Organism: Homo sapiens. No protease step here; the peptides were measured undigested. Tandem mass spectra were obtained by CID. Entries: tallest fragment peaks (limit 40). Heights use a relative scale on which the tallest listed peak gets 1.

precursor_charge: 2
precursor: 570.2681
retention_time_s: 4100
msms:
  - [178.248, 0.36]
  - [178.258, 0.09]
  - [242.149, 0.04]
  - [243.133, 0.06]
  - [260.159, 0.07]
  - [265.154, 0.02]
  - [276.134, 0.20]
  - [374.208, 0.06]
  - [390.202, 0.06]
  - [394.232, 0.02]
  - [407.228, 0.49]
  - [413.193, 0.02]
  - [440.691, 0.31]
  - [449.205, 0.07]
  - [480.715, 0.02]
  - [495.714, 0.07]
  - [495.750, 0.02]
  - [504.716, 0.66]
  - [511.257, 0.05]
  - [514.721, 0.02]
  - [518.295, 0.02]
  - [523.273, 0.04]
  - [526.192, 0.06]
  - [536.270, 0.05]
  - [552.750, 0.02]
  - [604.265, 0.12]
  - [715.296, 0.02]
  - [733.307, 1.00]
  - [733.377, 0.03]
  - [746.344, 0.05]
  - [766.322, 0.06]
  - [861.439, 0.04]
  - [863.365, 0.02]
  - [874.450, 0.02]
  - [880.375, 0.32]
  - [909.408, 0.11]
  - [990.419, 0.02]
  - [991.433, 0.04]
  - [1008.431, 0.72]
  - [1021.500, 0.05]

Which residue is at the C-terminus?
Leucine or isoleucine, L/I.

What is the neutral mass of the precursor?
Taking the proton mass 1.00728 off the m/z and then multiplying by 2 gives 1138.522 Da.

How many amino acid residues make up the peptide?
Number of residues: 9.

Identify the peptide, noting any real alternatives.
IIM[Oxidation]DDEFQL
Estimated confidence: very strong, 99%

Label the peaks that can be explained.
b6 733.31, b8 1008.43, y3 407.23, b7 880.38, int FQ 276.13, b5 604.27, y2 260.16, y3-NH3 390.20, y2-NH3 243.13, b3 374.21, y6 766.32, y4 536.27, y2-H2O 242.15, b6-H2O 715.30, b8-H2O 990.42
Looks chimeric with: FLNNQEYVL (2+), giving y3 394.23, y4 523.27, b6 746.34, b7 909.41